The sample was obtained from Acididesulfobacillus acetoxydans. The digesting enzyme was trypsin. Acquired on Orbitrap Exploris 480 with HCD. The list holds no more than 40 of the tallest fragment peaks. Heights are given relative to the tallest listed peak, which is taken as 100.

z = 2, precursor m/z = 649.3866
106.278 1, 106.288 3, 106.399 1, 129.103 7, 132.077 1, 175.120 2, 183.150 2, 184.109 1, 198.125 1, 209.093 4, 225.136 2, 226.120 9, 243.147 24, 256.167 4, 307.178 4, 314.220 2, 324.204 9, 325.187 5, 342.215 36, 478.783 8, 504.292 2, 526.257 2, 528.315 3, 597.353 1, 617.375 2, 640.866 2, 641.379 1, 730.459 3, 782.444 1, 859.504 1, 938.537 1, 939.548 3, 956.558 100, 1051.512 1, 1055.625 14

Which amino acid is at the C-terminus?
R = arginine.

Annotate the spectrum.
175.120 is y1, 225.136 is b2-H2O, 226.120 is b2-NH3, 243.147 is b2, 314.220 is a3, 324.204 is b3-H2O, 325.187 is b3-NH3, 342.215 is b3, 478.783 is y8++, 504.292 is y4, 528.315 is y9++, 617.375 is y5, 640.866 is parent-NH3++, 730.459 is y6, 859.504 is y7, 938.537 is y8-H2O, 956.558 is y8, 1055.625 is y9

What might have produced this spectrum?
NKVPEILSNKR
Match probability: 99%
Alternative assignments: none

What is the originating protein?
ATP-dependent Clp protease ATP-binding subunit signature (DEACI_0692, A0A8S0VVS2), residues 237 to 247.

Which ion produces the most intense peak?
The ion at m/z 956.558 is y8, corresponding to the last 8 residues (PEILSNKR), charge 1+.

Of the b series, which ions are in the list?
b2 and b3.

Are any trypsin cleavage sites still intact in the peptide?
The enzyme failed to cut after K2 and K10, giving a count of 2.